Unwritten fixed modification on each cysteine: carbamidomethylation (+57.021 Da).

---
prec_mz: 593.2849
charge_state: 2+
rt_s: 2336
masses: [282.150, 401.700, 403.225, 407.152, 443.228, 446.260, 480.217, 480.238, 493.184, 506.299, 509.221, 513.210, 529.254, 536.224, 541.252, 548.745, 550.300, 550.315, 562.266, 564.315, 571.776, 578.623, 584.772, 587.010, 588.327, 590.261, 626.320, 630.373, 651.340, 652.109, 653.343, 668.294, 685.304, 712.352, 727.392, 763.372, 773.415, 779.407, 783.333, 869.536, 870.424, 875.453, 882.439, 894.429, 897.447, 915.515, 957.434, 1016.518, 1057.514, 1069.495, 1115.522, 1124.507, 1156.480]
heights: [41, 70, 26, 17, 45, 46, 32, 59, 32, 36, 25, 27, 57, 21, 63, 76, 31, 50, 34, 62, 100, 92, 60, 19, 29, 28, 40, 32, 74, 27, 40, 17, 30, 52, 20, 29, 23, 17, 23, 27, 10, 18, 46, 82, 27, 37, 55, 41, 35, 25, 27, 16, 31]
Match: AGYDQTFIDR
Confidence: good, 90%
Elemental formula: C52H76N14O18 | Precursor mass error: +7.6 ppm | Share of listed intensity explained: 20% | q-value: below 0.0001 | Species: Flavobacterium johnsoniae | Precursor neutral mass: 1184.555 Da | Residues whose order the peaks leave open: A1-G2, I8-R10
Matched peaks: y7 894.43, y5 651.34, p-NH3++ 584.77, y8++ 529.25, y8 1057.51, y4 550.30, y3 403.23, b7 783.33, b4 407.15, y6 779.41

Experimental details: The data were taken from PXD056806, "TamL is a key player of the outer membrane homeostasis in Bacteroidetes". The analysed material came from Flavobacterium johnsoniae. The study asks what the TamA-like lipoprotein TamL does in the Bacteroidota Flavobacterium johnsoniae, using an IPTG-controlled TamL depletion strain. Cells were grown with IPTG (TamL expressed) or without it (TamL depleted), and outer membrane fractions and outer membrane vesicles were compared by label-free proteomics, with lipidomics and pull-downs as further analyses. Sample conditions: medium: CYE medium. The peptides come from proteins digested with trypsin. The data come from timsTOF Pro.